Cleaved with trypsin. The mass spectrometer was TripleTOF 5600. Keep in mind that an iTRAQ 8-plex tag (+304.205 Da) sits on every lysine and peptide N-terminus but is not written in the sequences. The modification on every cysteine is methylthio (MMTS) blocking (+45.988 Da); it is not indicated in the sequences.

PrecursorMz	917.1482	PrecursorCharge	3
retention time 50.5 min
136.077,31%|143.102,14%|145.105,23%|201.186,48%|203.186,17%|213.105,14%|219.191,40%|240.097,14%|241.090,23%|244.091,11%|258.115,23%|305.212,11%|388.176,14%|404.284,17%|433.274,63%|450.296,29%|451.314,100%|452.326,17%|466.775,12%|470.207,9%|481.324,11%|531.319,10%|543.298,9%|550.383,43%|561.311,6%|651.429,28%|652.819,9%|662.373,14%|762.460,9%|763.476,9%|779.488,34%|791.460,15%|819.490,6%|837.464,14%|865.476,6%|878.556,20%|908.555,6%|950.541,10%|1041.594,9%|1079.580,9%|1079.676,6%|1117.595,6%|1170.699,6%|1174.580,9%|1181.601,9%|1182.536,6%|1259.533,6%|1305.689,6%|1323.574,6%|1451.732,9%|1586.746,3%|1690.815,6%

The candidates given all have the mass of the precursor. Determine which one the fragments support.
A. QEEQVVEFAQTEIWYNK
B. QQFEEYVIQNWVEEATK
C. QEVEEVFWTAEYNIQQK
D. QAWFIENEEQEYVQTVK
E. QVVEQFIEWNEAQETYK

Answer: D

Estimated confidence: 0.99
Assigned peaks:
451.314	y1
433.274	b1
550.383	y2
779.488	y4
136.077	immonium Y
651.429	y3
878.556	y5
837.464	b4
244.091	internal EN
305.212	tag ion
950.541	b5
762.460	y4-NH3
1079.580	b6
1451.732	b9
1690.815	b11-H2O